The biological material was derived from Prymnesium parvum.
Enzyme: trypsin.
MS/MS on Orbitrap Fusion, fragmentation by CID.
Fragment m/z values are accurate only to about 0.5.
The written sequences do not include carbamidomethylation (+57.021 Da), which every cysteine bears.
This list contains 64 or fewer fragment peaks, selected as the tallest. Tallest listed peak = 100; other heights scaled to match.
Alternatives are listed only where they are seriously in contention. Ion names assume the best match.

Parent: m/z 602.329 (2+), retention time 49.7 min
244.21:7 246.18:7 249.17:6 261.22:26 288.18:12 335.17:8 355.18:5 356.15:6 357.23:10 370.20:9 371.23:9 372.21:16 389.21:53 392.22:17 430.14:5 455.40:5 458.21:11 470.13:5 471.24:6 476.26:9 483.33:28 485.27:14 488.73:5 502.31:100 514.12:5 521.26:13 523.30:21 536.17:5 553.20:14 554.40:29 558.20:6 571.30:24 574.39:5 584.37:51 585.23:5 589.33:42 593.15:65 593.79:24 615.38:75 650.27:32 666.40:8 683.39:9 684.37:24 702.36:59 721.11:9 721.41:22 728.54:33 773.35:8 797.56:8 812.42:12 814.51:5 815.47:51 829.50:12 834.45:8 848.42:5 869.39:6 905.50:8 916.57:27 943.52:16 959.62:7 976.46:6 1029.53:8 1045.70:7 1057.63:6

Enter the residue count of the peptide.
Residues: 11.

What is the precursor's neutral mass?
With 1.00728 as the proton mass, (m/z − 1.00728) × 2 = 1202.643 Da.

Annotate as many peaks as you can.
y2 at 261.22, y3 at 389.21, y4 at 502.31, y5 at 615.38, y6 at 728.54, y7 at 829.50, y8 at 916.57, y9 at 1045.70, y9²⁺ at 523.30, b3 at 288.18, b5 at 476.26, b6 at 589.33, b7 at 702.36, b8 at 815.47, b9 at 943.52, b10 at 1057.63, y2-NH3 at 244.21, y3-NH3 at 372.21, y4-NH3 at 485.27, b4-H2O at 357.23, b5-H2O at 458.21, b6-H2O at 571.30, b7-H2O at 684.37, b8-H2O at 797.56, a10 at 1029.53, precursor-H2O²⁺ at 593.15

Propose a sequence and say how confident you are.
{"SAESTLIIQNK": "99%"}

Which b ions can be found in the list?
b3, b5, b6, b7, b8, b9 and b10.

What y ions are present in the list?
y2, y3, y4, y5, y6, y7, y8 and y9.